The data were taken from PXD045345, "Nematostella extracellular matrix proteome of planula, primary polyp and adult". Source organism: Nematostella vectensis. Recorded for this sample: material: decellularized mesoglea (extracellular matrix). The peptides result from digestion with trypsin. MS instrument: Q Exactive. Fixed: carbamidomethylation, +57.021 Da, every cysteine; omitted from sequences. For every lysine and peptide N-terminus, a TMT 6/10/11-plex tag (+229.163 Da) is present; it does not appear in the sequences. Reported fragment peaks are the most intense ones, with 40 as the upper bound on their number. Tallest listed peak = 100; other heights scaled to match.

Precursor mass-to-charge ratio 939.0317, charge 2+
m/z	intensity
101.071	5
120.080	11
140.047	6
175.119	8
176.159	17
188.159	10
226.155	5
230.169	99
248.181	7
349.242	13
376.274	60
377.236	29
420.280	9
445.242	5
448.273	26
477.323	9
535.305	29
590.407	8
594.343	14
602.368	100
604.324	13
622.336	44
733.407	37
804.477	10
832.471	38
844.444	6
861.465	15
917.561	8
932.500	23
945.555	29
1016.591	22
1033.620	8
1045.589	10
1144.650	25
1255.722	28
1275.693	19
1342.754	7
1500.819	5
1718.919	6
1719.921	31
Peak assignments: 376.274 (y1 +K); 602.368 (y3 +PE); 733.407 (y4 +M); 861.465 (y5 +Q); 932.500 (y6 +A); 1045.589 (y7 +L); 1255.722 (y9 +PL); 1342.754 (y10 +S); 1500.819 (y12 +AS); 377.236 (b1 +F); 448.273 (b2 +A); 535.305 (b3 +S); 622.336 (b4 +S); 832.471 (b6 +PL); 945.555 (b7 +L); 1016.591 (b8 +A); 1144.650 (b9 +Q); 1275.693 (b10 +M); 844.444 (y5-NH3); 604.324 (b4-H2O); 349.242 (a1); 420.280 (a2); 594.343 (a4); 804.477 (a6); 917.561 (a7); 101.071 (imm Q); 120.080 (imm F); 230.169 (intact tag)
Putative IDs: {"FASSPLLAQMPEK": 0.99}
Mods: only the fixed ones
Formula: C80[13C]8H143N17[15N]2O23S
Calculated monoisotopic mass: 1876.0534 Da
Error: -2.4 ppm
Cleavages seen: 10 of 12
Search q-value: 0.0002
Protein's organism: Nematostella vectensis
Precursor neutral mass: 1876.049 Da
Residues the ladder does not order: P5-L6, P11-E12